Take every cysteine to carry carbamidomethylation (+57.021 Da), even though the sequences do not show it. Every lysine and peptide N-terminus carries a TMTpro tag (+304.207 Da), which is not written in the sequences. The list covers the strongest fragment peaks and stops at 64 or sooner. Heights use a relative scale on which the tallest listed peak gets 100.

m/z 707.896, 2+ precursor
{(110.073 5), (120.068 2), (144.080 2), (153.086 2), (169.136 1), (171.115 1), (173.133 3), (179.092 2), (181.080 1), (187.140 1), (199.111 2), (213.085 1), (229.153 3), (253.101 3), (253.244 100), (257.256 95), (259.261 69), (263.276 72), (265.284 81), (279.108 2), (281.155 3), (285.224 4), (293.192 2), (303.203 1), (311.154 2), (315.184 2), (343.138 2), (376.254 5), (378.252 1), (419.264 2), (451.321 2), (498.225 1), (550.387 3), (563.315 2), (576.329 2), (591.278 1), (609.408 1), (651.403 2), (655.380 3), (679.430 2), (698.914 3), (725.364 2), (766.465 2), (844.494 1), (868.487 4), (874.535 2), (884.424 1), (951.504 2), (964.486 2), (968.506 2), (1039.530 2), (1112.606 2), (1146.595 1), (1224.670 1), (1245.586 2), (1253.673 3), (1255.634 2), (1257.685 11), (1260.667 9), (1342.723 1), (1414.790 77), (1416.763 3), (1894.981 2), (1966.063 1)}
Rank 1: AAECEVK (moderate, 75%)
Neutral mass: 1413.777 Da
Peak labels: 451.321 -> y1; 550.387 -> y2; 679.430 -> y3; 968.506 -> y5; 1039.530 -> y6; 376.254 -> b1; 576.329 -> b3; 964.486 -> b6; 1414.790 -> p

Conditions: Sample: Cricetulus griseus. Recorded for this sample: run type: fraction series; strain: CHO-K1 GS; material: cells; extract: tryptic peptides, high pH reversed-phase fraction; fraction: fraction 2. enzyme=trypsin. These spectra were measured on timsTOF Pro.